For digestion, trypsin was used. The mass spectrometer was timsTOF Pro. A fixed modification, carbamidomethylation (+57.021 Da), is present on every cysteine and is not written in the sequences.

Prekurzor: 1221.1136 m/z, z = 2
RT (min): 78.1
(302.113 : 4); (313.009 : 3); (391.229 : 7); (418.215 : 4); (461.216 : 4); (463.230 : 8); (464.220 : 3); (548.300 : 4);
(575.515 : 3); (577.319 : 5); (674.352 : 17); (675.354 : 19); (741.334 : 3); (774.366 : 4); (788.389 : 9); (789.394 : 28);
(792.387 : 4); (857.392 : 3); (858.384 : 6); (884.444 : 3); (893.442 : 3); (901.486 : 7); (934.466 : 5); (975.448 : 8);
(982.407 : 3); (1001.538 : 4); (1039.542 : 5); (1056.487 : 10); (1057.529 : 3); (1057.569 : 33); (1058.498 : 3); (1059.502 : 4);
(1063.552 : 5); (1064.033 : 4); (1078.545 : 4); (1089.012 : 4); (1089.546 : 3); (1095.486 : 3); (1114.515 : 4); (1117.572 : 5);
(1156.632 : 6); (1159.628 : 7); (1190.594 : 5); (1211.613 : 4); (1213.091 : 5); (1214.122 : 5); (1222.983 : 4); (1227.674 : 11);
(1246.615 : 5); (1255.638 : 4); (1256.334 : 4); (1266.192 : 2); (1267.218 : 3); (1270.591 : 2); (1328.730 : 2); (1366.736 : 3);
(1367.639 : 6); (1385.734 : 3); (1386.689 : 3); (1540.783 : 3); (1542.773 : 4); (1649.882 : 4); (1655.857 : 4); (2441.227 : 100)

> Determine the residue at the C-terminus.
Lysine, written K.

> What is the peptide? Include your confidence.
{"VDTFITDTYGTAVGVINPDAPFK": "high, 99%"}

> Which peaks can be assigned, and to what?
precursor at 2441.227, y10 at 1057.569, y6 at 674.352, y12 at 1227.674, b9 at 1056.487, y7 at 788.389, y3 at 391.229, y8 at 901.486, y11 at 1156.632, y10-H2O at 1039.542, y20^2 at 1063.552, b7 at 792.387, y16 at 1649.882, b7-H2O at 774.366, b8 at 893.442, y14 at 1385.734, b15 at 1540.783, y8-NH3 at 884.444, b10-H2O at 1095.486, y13 at 1328.730

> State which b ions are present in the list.
b7, b8, b9 and b15.

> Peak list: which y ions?
y3, y6, y7, y8, y10, y11, y12, y13, y14, y16 and y20.